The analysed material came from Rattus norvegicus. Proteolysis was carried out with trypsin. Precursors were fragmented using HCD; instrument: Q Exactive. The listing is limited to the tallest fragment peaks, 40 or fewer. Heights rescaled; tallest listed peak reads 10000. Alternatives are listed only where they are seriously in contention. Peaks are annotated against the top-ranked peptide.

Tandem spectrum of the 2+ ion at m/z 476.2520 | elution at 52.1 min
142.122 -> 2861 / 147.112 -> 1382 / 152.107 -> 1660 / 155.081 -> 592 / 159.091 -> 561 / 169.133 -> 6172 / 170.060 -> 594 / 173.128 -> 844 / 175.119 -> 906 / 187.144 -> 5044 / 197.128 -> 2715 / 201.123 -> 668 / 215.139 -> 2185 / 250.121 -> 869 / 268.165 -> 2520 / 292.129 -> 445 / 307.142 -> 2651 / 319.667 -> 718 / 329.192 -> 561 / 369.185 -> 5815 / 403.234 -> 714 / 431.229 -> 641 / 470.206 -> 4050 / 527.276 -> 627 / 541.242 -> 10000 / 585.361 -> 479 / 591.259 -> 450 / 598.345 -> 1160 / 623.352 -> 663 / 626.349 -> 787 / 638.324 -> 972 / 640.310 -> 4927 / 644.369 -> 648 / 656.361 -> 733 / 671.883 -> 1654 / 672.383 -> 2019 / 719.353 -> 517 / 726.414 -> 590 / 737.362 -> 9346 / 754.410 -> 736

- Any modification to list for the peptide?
  No modification to report.

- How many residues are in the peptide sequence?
  Peptide length = 9 residues.

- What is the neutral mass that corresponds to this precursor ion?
  Evaluating 2 × (m/z − 1.00728) gives 950.489 Da.

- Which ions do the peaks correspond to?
  541.242 y5, 737.362 y7, 369.185 y7^2+, 187.144 a2, 640.310 y6, 470.206 y4, 197.128 b2-18, 307.142 y3, 268.165 internal PVA, 215.139 b2, 147.112 y1, 250.121 y2, 431.229 internal PVAY, 591.259 internal PVAYGC, 292.129 internal AYG

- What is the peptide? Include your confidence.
  LTPVAYGCK, very high, 99%

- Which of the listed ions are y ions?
  y1, y2, y3, y4, y5, y6 and y7.

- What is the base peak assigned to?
  Peak at m/z 541.242, assigned y5: the last 5 residues (AYGCK), charge 1+.